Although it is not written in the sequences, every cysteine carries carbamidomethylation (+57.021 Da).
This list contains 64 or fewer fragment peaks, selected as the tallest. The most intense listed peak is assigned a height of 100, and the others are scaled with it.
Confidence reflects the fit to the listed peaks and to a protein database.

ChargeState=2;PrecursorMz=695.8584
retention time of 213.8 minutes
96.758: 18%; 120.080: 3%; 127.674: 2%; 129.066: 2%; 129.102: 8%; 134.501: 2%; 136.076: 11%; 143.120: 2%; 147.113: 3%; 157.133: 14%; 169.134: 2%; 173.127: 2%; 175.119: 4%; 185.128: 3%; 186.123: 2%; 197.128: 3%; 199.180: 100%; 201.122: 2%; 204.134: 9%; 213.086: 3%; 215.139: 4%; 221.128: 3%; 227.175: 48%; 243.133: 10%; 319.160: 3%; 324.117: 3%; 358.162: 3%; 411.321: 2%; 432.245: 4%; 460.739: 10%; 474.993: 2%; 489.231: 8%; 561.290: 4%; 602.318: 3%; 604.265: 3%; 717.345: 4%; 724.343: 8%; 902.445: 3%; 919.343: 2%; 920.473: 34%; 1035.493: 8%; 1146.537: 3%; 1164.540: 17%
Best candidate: LLEDPVYEIDGK - 99%
Modifications: none; Precursor mass error: -0.4 ppm; Intensity explained: 82%; Bond coverage: 9 of 11; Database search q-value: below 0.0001; Protein match: Calsequestrin (TRIADDRAFT_56011, B3RTQ7); Order not shown by the fragments: P5-V6
Fragment assignments:
y1-H2O: 129.102
immonium Y: 136.076
y1: 147.113
int. PV-CO: 169.134
y2-H2O: 186.123
int. PV: 197.128
a2: 199.180
y2: 204.134
int. DP: 213.086
int. LE-CO: 215.139
b2: 227.175
int. LE: 243.133
y3: 319.160
int. LED: 358.162
y4: 432.245
y8++: 460.739
int. PVYE: 489.231
y5: 561.290
int. PVYEI: 602.318
int. PVYEID: 717.345
y6: 724.343
y8: 920.473
y9: 1035.493
y10-H2O: 1146.537
y10: 1164.540

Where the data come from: This one is from Trichoplax sp. H2. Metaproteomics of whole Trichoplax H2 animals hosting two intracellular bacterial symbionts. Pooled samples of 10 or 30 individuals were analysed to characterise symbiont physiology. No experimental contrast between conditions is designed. Conditions of this sample: material: whole animals. The proteins underwent trypsin digestion. The measurements used Q Exactive as the mass spectrometer and HCD for fragmentation.